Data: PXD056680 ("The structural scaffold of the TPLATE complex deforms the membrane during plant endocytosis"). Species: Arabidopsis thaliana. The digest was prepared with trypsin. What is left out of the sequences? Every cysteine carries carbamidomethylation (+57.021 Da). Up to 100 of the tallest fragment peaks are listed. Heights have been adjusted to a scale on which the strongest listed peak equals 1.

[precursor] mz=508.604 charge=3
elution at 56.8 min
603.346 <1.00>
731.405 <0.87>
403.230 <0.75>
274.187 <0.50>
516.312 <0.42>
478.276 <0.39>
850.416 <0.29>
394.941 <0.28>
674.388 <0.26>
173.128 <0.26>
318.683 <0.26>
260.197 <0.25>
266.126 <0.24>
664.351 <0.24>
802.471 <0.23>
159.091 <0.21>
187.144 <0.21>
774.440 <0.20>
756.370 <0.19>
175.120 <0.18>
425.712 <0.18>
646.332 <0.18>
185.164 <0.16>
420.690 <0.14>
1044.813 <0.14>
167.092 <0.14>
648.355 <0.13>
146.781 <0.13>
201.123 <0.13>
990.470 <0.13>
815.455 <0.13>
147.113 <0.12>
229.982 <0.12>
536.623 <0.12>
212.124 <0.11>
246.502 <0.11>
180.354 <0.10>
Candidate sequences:
1) IVHQWEGASLEVR (prob. 99%)
Modified residues: none
Elemental formula: C68H106N20O20
Calculated mass: 1522.7892 Da
Matched intensity: 65%
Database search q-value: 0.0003
Order not fixed by the main ion series: I1-Q4
Interpreted peaks: 175.120 y(1)+, 274.187 y(2)+, 403.230 y(3)+, 516.312 y(4)+, 603.346 y(5)+, 674.388 y(6)+, 731.405 y(7)+, 478.276 b(4)+, 664.351 b(5)+, 850.416 b(7)+, 425.712 b(7)++, 990.470 b(9)-H2O+, 185.164 a(2)+, 173.128 int SL-CO, 201.123 int SL, 266.126 int HQ, 159.091 Imm-W